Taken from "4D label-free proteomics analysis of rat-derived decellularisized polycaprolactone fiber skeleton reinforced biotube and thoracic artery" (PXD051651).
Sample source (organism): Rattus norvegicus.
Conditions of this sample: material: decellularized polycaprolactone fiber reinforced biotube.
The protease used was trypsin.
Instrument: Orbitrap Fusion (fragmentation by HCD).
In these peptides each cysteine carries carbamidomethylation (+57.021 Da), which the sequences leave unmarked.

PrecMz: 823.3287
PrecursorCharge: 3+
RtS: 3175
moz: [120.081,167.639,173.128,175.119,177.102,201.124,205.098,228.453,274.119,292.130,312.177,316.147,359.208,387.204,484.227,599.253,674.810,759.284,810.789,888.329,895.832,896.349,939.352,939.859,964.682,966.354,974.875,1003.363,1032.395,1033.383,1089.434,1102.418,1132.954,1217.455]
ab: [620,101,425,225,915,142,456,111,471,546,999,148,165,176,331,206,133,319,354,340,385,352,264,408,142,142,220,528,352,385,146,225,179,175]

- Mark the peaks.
  175.119 [y1 +R] | 312.177 [y2 +H] | 484.227 [y4 +GN(+0.98)] | 599.253 [y5 +D] | 759.284 [y6 +C] | 888.329 [y7 +E] | 1003.363 [y8 +D] | 1102.418 [y9 +V] | 1217.455 [y10 +D] | 810.789 [y13 2+ +NCE] | 895.832 [y15 2+ +GL] | 939.352 [y16 2+ +S] | 974.875 [y17 2+ +A] | 1032.395 [y18 2+ +D] | 205.098 [b2 +GF] | 292.130 [b3 +S] | 966.354 [y17-NH3 2+] | 274.119 [b3-H2O] | 387.204 [b4-H2O] | 177.102 [a2] | 173.128 [internal-SL-CO] | 201.124 [internal-SL] | 120.081 [immonium F] | 939.859 [y16 2+ isotope]

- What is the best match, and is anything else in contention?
  GFSLDASGLNCEDVDECDGN(+0.98)HR (prob. 0.98)

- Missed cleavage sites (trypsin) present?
  There are none.